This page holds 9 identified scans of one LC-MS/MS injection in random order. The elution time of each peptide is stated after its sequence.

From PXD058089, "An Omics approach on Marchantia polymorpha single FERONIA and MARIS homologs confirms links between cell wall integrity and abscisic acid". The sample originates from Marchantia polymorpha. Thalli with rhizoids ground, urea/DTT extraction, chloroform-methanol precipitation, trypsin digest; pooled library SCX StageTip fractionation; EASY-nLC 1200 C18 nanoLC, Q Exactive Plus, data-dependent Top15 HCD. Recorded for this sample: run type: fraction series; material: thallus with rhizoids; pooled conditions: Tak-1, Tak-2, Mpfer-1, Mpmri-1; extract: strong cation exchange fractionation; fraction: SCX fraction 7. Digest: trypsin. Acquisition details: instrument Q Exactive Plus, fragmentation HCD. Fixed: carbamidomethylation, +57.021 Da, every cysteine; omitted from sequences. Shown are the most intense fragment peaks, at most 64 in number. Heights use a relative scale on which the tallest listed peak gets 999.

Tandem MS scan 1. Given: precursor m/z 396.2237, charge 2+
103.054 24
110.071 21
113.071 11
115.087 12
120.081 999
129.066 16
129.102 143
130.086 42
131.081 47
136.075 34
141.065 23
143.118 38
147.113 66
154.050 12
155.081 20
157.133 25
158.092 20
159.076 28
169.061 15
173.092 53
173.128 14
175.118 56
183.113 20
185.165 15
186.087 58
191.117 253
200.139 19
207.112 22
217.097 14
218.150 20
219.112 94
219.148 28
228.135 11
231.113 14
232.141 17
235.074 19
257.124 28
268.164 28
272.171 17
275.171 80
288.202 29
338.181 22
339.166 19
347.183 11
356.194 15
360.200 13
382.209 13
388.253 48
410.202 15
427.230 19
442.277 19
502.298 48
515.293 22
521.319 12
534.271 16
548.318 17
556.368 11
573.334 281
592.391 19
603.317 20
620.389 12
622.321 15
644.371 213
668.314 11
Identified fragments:
m/z 147.113: y1 +K
m/z 218.150: y2 +A
m/z 275.171: y3 +G
m/z 388.253: y4 +L
m/z 502.298: y5 +N
m/z 573.334: y6 +A
m/z 644.371: y7 +A
m/z 219.112: b2 +FA
m/z 129.102: y1-H2O
m/z 130.086: y1-NH3
m/z 200.139: y2-H2O
m/z 191.117: a2
m/z 129.066: int GA
m/z 158.092: int AN-CO
m/z 186.087: int AN
m/z 228.135: int NL
m/z 257.124: int AAN
m/z 356.194: int ANLG
m/z 120.081: imm F
ID: FAANLGAK
Confidence: very high
Could also be: none in contention
Recorded at 33.6 min

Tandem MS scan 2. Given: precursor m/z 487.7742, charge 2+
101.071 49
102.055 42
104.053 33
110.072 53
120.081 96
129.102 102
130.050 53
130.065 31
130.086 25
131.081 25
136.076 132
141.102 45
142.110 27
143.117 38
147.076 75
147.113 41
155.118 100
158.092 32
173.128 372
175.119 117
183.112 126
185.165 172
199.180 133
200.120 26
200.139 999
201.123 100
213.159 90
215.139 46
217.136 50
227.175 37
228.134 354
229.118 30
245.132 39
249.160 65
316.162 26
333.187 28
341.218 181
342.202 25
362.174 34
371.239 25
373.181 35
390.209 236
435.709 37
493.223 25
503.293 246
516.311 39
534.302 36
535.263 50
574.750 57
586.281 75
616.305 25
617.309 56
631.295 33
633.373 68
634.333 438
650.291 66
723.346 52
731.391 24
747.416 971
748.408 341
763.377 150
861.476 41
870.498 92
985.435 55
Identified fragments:
m/z 175.119: y1 +R
m/z 333.187: y3 +GT
m/z 390.209: y4 +G
m/z 503.293: y5 +L
m/z 634.333: y6 +M
m/z 747.416: y7 +L
m/z 228.134: b2 +NI
m/z 341.218: b3 +L
m/z 158.092: y1-NH3
m/z 316.162: y3-NH3
m/z 373.181: y4-NH3
m/z 617.309: y6-NH3
m/z 200.139: a2
m/z 217.136: int LM-CO
m/z 245.132: int LM
m/z 104.053: imm M
ID: NILMLGGTR
Confidence: very high
Could also be: none in contention
Looks chimeric with: ILDVYPVR, charge 2, m/z 487.79; its peaks: b2 227.175, b3 342.202, y3 371.239, y4 534.302, y5 633.373, y7 861.476
Recorded at 66.7 min

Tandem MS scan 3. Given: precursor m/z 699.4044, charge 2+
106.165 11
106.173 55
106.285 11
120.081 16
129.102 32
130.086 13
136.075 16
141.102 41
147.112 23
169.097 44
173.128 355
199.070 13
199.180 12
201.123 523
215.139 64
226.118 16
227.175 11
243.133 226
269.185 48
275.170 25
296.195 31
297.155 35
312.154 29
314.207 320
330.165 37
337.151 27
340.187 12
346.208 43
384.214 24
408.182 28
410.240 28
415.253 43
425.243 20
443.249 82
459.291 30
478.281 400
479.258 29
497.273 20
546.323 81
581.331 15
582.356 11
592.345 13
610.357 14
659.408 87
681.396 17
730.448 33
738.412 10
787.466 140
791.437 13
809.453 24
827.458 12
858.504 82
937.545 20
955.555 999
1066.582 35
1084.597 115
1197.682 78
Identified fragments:
m/z 147.112: y1 +K
m/z 275.170: y3 +GA
m/z 346.208: y4 +A
m/z 459.291: y5 +L
m/z 546.323: y6 +S
m/z 659.408: y7 +L
m/z 730.448: y8 +A
m/z 787.466: y9 +G
m/z 858.504: y10 +A
m/z 955.555: y11 +P
m/z 478.281: y11++
m/z 1084.597: y12 +E
m/z 1197.682: y13 +L
m/z 201.123: b2 +SI
m/z 314.207: b3 +L
m/z 443.249: b4 +E
m/z 129.102: y1-H2O
m/z 130.086: y1-NH3
m/z 937.545: y11-H2O
m/z 1066.582: y12-H2O
m/z 296.195: b3-H2O
m/z 425.243: b4-H2O
m/z 173.128: a2
m/z 415.253: a4
m/z 141.102: int PA-CO
m/z 169.097: int PA
m/z 199.180: int IL-CO
m/z 215.139: int LE-CO
m/z 226.118: int PAG
m/z 227.175: int IL
m/z 243.133: int LE
m/z 297.155: int PAGA
m/z 340.187: int LEP
m/z 410.240: int PAGAL
m/z 497.273: int PAGALS
ID: SILEPAGALSLAGAK
Confidence: very high
Could also be: none in contention
Recorded at 80.9 min

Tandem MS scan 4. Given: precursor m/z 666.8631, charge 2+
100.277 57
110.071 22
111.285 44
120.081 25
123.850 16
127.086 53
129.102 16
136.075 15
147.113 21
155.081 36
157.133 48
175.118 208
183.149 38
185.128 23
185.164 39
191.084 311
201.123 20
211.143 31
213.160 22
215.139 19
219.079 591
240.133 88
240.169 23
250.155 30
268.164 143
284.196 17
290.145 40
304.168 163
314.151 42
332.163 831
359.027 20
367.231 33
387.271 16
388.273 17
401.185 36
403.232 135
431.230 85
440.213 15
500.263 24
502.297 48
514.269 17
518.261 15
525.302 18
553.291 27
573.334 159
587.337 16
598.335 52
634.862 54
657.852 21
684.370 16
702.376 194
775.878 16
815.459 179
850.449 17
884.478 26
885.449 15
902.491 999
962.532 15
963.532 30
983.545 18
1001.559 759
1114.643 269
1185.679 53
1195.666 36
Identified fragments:
m/z 175.118: y1 +R
m/z 290.145: y2 +D
m/z 403.232: y3 +I
m/z 502.297: y4 +V
m/z 573.334: y5 +A
m/z 702.376: y6 +E
m/z 815.459: y7 +L
m/z 902.491: y8 +S
m/z 1001.559: y9 +V
m/z 1114.643: y10 +L
m/z 1185.679: y11 +A
m/z 219.079: b2 +M(ox)A
m/z 332.163: b3 +L
m/z 431.230: b4 +V
m/z 518.261: b5 +S
m/z 684.370: y6-H2O
m/z 884.478: y8-H2O
m/z 983.545: y9-H2O
m/z 155.081: b2-CH4SO
m/z 268.164: b3-CH4SO
m/z 314.151: b3-H2O
m/z 367.231: b4-CH4SO
m/z 191.084: a2
m/z 304.168: a3
m/z 634.862: parent-CH4SO++
m/z 657.852: parent-H2O++
m/z 157.133: int AL-CO
m/z 185.128: int AL
m/z 185.164: int LV-CO
m/z 201.123: int SL
m/z 213.160: int LV
m/z 284.196: int ALV
ID: M(ox)ALVSLEAVIDR
Confidence: very high
Could also be: none in contention
Recorded at 84.1 min

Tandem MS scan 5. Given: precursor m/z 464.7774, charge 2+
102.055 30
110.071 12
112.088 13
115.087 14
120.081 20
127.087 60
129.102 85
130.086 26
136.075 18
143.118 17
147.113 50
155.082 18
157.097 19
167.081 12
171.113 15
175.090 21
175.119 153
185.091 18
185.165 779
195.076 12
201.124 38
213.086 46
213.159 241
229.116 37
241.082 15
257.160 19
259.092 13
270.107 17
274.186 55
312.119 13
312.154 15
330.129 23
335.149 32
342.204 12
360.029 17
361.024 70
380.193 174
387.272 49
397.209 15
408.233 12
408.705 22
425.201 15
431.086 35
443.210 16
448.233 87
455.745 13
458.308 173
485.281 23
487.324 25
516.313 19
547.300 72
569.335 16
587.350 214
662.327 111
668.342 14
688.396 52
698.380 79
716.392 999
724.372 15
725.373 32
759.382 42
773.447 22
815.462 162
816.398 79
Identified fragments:
m/z 175.119: y1 +R
m/z 274.186: y2 +V
m/z 387.272: y3 +L
m/z 458.308: y4 +A
m/z 587.350: y5 +E
m/z 716.392: y6 +E
m/z 815.462: y7 +V
m/z 408.233: y7++
m/z 213.159: b2 +LV
m/z 342.204: b3 +E
m/z 257.160: y2-NH3
m/z 569.335: y5-H2O
m/z 698.380: y6-H2O
m/z 185.165: a2
m/z 201.124: int VE-CO
m/z 229.116: int VE
m/z 241.082: int EE-H2O
m/z 259.092: int EE
m/z 312.119: int EEA-H2O
m/z 330.129: int EEA
m/z 443.210: int EEAL
m/z 102.055: imm E
m/z 112.088: imm R-NH3
ID: LVEEALVR
Confidence: very high
Could also be: none in contention
Recorded at 49.7 min

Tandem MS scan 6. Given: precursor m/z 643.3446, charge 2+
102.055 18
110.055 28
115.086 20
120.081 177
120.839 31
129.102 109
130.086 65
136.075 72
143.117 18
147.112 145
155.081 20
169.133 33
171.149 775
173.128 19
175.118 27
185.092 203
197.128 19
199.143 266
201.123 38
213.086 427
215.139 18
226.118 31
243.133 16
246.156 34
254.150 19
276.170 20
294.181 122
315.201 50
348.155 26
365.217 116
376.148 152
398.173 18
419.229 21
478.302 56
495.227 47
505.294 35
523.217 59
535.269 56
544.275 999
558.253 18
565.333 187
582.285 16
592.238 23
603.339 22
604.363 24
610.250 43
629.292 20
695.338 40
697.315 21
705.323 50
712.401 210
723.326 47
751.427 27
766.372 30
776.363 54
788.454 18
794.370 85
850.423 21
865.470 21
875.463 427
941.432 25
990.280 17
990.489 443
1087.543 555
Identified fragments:
m/z 147.112: y1 +K
m/z 294.181: y2 +F
m/z 365.217: y3 +A
m/z 478.302: y4 +L
m/z 565.333: y5 +S
m/z 712.401: y6 +F
m/z 875.463: y7 +Y
m/z 990.489: y8 +D
m/z 1087.543: y9 +P
m/z 544.275: y9++
m/z 199.143: b2 +VV
m/z 129.102: y1-H2O
m/z 130.086: y1-NH3
m/z 276.170: y2-H2O
m/z 535.269: y9-H2O++
m/z 171.149: a2
m/z 169.133: int VP-CO
m/z 173.128: int SL-CO
m/z 185.092: int PD-CO
m/z 197.128: int VP
m/z 201.123: int SL
m/z 213.086: int PD
m/z 376.148: int PDY
m/z 398.173: int YFS
m/z 419.229: int FSLA
m/z 523.217: int PDYF
m/z 610.250: int PDYFS
m/z 120.081: imm F
m/z 136.075: imm Y
ID: VVPDYFSLAFK
Confidence: very high
Could also be: none in contention
Recorded at 87.8 min

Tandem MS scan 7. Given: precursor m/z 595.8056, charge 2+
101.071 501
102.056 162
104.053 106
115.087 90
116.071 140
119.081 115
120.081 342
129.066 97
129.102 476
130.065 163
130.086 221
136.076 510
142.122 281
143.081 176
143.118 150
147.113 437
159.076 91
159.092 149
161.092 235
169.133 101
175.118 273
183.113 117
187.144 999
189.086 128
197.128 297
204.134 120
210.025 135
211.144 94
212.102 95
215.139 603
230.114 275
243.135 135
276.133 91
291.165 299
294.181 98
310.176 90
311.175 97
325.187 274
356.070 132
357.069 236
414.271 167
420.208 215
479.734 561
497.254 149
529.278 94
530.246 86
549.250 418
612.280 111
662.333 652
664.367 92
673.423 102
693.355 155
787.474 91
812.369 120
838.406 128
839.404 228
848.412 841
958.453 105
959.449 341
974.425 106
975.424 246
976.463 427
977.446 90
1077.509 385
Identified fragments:
m/z 147.113: y1 +K
m/z 204.134: y2 +G
m/z 291.165: y3 +S
m/z 420.208: y4 +E
m/z 549.250: y5 +E
m/z 662.333: y6 +L
m/z 848.412: y7 +W
m/z 976.463: y8 +Q
m/z 1077.509: y9 +T
m/z 215.139: b2 +IT
m/z 529.278: b4 +QW
m/z 129.102: y1-H2O
m/z 130.086: y1-NH3
m/z 958.453: y8-H2O
m/z 959.449: y8-NH3
m/z 479.734: y8-H2O++
m/z 197.128: b2-H2O
m/z 325.187: b3-H2O
m/z 187.144: a2
m/z 212.102: int TQ-H2O
m/z 230.114: int TQ
m/z 243.135: int LE
m/z 101.071: imm Q
m/z 102.056: imm E
m/z 159.092: imm W
ID: ITQWLEESGK
Confidence: very high
Could also be: none in contention
Recorded at 55.1 min

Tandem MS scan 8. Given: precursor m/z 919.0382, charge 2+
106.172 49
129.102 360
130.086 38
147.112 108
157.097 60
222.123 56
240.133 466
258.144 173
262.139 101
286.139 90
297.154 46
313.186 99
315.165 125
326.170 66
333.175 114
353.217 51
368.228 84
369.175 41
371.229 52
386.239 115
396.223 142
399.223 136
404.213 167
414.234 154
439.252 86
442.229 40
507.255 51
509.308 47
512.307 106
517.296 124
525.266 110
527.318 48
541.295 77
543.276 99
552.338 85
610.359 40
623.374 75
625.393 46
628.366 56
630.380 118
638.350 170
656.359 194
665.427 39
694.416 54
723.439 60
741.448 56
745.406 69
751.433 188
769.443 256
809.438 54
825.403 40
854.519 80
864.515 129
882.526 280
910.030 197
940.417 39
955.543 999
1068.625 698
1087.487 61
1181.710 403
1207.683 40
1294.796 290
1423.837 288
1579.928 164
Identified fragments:
m/z 147.112: y1 +K
m/z 262.139: y2 +D
m/z 333.175: y3 +A
m/z 404.213: y4 +A
m/z 517.296: y5 +L
m/z 630.380: y6 +I
m/z 745.406: y7 +D
m/z 955.543: y9 +PI
m/z 1068.625: y10 +L
m/z 1181.710: y11 +I
m/z 1294.796: y12 +L
m/z 1423.837: y13 +E
m/z 1579.928: y15 +GV
m/z 854.519: y16++ +K
m/z 258.144: b2 +EK
m/z 315.165: b3 +G
m/z 414.234: b4 +V
m/z 543.276: b5 +E
m/z 656.359: b6 +L
m/z 769.443: b7 +I
m/z 882.526: b8 +L
m/z 1207.683: b11 +PID
m/z 129.102: y1-H2O
m/z 130.086: y1-NH3
m/z 240.133: b2-H2O
m/z 297.154: b3-H2O
m/z 396.223: b4-H2O
m/z 525.266: b5-H2O
m/z 638.350: b6-H2O
m/z 751.433: b7-H2O
m/z 864.515: b8-H2O
m/z 386.239: a4
m/z 628.366: a6
m/z 741.448: a7
m/z 910.030: parent-H2O++
m/z 157.097: int GV
m/z 286.139: int GVE
m/z 326.170: int PID
m/z 399.223: int GVEL
m/z 439.252: int LPID
m/z 552.338: int PIDIL
m/z 623.374: int PIDILA
ID: EKGVELILPIDILAADK
Confidence: very high
Could also be: none in contention
Recorded at 94.2 min

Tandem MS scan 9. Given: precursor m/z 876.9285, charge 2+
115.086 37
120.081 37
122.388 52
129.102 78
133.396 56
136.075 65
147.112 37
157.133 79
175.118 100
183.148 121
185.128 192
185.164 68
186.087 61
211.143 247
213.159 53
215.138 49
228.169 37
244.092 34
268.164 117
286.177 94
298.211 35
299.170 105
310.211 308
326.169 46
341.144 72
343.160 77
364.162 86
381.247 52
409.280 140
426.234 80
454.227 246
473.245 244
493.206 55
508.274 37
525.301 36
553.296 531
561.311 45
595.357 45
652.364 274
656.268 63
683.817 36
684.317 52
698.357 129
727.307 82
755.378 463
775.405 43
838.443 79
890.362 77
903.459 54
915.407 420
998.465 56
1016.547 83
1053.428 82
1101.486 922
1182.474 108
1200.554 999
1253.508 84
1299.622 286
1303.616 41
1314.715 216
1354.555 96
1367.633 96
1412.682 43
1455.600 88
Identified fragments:
m/z 175.118: y1 +R
m/z 473.245: y4 +PNS
m/z 698.357: y6 +PQ
m/z 755.378: y7 +G
m/z 915.407: y8 +C
m/z 1101.486: y9 +W
m/z 1200.554: y10 +V
m/z 1299.622: y11 +V
m/z 244.092: b3 +AGD
m/z 341.144: b4 +P
m/z 454.227: b5 +L
m/z 553.296: b6 +V
m/z 652.364: b7 +V
m/z 838.443: b8 +W
m/z 998.465: b9 +C
m/z 426.234: a5
m/z 525.301: a6
m/z 183.148: int PL-CO
m/z 185.164: int LV-CO
m/z 211.143: int PL
m/z 213.159: int LV
m/z 310.211: int PLV
m/z 326.169: int DPL
m/z 409.280: int PLVV
m/z 595.357: int PLVVW
ID: AGDPLVVWCGPQPNSR
Confidence: very high
Could also be: none in contention
Looks chimeric with: IALTTAEYYAYECGK, charge 2, m/z 876.91; its peaks: y1 147.112, b2 185.128, b3 298.211, y3 364.162, y4 493.206, y5 656.268, y6 727.307, y8 1053.428, y9 1182.474, y10 1253.508, y11 1354.555, y12 1455.600
Recorded at 77.8 min